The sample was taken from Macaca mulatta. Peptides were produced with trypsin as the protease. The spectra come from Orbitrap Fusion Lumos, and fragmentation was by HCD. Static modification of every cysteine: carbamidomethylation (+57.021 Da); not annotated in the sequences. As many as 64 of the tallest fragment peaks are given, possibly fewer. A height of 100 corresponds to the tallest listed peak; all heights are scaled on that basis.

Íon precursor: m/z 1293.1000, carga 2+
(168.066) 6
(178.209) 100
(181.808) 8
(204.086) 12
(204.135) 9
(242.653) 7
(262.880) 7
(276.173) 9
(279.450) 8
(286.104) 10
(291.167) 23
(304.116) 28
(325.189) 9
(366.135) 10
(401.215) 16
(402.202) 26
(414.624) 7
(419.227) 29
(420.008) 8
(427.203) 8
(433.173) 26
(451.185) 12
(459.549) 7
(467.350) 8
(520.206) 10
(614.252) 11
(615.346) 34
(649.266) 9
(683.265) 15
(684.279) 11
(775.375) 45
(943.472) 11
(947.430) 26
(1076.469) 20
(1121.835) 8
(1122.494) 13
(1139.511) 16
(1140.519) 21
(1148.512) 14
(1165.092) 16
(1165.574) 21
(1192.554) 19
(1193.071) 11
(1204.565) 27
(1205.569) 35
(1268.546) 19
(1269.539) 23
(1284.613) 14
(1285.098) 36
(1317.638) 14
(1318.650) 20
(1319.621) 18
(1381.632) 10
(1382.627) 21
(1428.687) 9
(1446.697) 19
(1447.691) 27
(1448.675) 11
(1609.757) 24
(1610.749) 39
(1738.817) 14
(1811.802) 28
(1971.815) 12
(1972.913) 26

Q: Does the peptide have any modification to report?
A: No reportable modification.

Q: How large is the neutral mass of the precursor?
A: 2584.185 Da, found by subtracting 1.00728 from the m/z and multiplying the difference by 2.

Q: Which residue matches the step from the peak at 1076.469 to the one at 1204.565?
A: A residue mass of 128.095, that of lysine (K), matches the observed gap of 128.096.

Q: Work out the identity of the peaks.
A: 775.38 = y_7, 1610.75 = y_14 isotope, 1205.57 = y_11 isotope, 615.35 = y_6, 419.23 = y_4, 304.12 = b_3, 1447.69 = y_13 isotope, 1204.57 = y_11, 433.17 = b_4-H2O, 947.43 = y_9, 402.20 = y_4-NH3, 1609.76 = y_14, 1269.54 = b_10 isotope, 291.17 = y_3, 1140.52 = b_9 isotope, 1076.47 = y_10, 1318.65 = y_12 isotope, 1446.70 = y_13, 1268.55 = b_10, 1139.51 = b_9, 401.22 = y_4-H2O, 683.27 = b_6-H2O, 1317.64 = y_12, 1122.49 = b_9-NH3, 451.19 = b_4, 614.25 = b_5, 1381.63 = b_11, 286.10 = b_3-H2O, 1428.69 = y_13-H2O, 204.14 = y_2, 325.19 = internal PVQ, 276.17 = internal FK

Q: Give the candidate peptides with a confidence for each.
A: SDTFYSFKYEIKEGDCPVQSGK - confident, 99%

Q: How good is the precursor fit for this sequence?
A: By calculation the m/z is 1293.0969, which means an error of +2.4 ppm.

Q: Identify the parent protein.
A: Cystatin kininogen-type domain-containing protein (KNG1, G7MK69), residues 68 to 89.

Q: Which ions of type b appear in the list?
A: b3, b4, b5, b9, b10 and b11.

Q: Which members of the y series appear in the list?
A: y2, y3, y4, y6, y7, y9, y10, y11, y12, y13 and y14.